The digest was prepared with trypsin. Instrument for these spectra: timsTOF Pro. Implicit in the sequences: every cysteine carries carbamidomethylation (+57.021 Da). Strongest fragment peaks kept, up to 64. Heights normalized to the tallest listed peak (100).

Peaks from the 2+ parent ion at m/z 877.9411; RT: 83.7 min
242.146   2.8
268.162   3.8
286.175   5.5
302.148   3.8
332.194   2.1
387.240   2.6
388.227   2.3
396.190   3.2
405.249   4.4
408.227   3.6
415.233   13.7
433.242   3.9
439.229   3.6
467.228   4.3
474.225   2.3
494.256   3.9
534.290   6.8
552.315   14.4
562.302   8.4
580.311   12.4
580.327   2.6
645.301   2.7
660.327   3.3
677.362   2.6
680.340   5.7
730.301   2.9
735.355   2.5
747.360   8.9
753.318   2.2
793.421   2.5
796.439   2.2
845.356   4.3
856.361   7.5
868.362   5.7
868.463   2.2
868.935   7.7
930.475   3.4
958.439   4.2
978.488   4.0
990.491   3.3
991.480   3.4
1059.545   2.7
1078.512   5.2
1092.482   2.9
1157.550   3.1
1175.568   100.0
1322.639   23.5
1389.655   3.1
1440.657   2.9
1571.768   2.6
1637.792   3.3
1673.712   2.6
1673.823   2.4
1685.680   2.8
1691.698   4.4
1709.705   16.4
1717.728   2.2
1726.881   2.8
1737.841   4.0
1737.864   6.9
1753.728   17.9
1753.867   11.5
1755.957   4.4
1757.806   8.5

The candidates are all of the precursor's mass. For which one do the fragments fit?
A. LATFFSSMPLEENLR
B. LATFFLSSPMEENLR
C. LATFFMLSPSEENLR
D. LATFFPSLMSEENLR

Option D.

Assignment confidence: high, 99%
Peaks accounted for: 268.162: b3-H2O, 286.175: b3, 396.190: TFF internal, 405.249: a4, 415.233: b4-H2O, 433.242: b4, 467.228: ATFF internal, 552.315: a5, 562.302: b5-H2O, 580.311: b5, 660.327: y5, 677.362: b6, 735.355: y12^2, 747.360: y6, 868.935: p-H2O^2, 991.480: y8, 1078.512: y9, 1157.550: y10-H2O, 1175.568: y10, 1322.639: y11